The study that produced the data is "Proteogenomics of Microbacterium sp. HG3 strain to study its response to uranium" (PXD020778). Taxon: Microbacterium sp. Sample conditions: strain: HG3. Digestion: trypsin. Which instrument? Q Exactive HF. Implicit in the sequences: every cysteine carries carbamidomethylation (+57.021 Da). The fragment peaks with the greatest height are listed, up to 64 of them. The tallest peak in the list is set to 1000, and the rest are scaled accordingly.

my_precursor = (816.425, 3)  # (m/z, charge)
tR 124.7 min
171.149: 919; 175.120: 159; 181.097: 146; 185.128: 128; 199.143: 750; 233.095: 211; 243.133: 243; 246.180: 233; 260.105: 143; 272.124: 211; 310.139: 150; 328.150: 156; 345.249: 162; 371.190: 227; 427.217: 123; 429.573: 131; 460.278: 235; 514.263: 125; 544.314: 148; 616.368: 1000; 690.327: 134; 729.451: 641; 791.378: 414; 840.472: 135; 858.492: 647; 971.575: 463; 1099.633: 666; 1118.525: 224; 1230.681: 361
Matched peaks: a2 = 171.149, AL internal = 185.128, b2 = 199.143, MT internal = 233.095, LE internal = 243.133, y2 = 246.180, GAM internal = 260.105, GVD internal = 272.124, PTE-18 internal = 310.139, PTE internal = 328.150, y3 = 345.249, GALE internal = 371.190, PTEV internal = 427.217, y4 = 460.278, y6 = 616.368, b7 = 690.327, y7 = 729.451, b8 = 791.378, y8-18 = 840.472, y8 = 858.492, y9 = 971.575, y11 = 1099.633, b11 = 1118.525, y12 = 1230.681
Proposed sequence: VVMTGAMTPTEVMGALELGVDVVK
Posterior probability: 99%
Modified residues: none
Formula: C106H183N25O34S3
Theoretical neutral mass: 2446.2521 Da
Share of listed intensity explained: 92%
Residues whose order the peaks leave open: M3-M7, P9-E11, G14-A15, G19-V20, V23-K24